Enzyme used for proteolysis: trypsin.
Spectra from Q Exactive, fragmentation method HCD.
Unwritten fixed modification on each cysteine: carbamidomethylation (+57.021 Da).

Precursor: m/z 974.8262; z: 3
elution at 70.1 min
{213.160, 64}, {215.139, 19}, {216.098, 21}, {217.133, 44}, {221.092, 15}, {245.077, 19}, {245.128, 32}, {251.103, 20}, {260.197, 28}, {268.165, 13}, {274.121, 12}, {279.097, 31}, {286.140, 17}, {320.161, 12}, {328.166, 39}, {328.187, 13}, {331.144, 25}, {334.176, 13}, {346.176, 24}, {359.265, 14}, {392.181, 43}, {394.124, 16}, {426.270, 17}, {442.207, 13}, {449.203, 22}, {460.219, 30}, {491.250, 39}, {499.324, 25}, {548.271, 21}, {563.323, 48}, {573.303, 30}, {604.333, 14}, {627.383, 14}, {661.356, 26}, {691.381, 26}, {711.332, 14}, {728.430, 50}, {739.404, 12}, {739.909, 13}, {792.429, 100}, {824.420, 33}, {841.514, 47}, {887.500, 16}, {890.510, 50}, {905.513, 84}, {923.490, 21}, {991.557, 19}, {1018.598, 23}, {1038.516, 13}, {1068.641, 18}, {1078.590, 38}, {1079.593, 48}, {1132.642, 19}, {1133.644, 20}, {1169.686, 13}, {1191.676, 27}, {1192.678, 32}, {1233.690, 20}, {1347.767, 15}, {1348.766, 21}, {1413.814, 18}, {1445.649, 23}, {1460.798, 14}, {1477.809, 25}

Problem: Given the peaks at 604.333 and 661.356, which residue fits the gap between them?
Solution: The peaks are 57.023 apart, matching glycine (G) with residue mass 57.021.

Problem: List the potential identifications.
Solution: VLYDLGYVDYDEPFTNLLTQGM(+15.99)VLK, probability 99%

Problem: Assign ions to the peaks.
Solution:
m/z 260.20: y2
m/z 359.27: y3
m/z 563.32: y5
m/z 691.38: y6
m/z 792.43: y7
m/z 905.51: y8
m/z 1018.60: y9
m/z 1132.64: y10
m/z 1233.69: y11
m/z 1477.81: y13
m/z 739.40: y13 2+
m/z 213.16: b2
m/z 491.25: b4
m/z 604.33: b5
m/z 661.36: b6
m/z 824.42: b7
m/z 923.49: b8
m/z 1038.52: b9
m/z 1445.65: b12
m/z 499.32: y5-CH4SO
m/z 627.38: y6-CH4SO
m/z 728.43: y7-CH4SO
m/z 841.51: y8-CH4SO
m/z 887.50: y8-H2O
m/z 1068.64: y10-CH4SO
m/z 1169.69: y11-CH4SO
m/z 1413.81: y13-CH4SO
m/z 286.14: DLG internal
m/z 320.16: GYV internal
m/z 328.17: PFT-H2O internal
m/z 334.18: LGY internal
m/z 346.18: PFT internal
m/z 392.18: LYD internal
m/z 394.12: DYD internal
m/z 449.20: YDLG internal
m/z 460.22: PFTN internal
m/z 573.30: PFTNL internal
m/z 739.91: y13 2+ 13C
m/z 1133.64: y10 13C

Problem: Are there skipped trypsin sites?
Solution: Zero missed sites.

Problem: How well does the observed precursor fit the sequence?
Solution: Compared with the calculated m/z (974.8209), the error amounts to +5.4 ppm.

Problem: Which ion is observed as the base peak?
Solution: The peak at m/z 792.429 comes from y7, that is, the last 7 residues (TQGMVLK), charge 1+.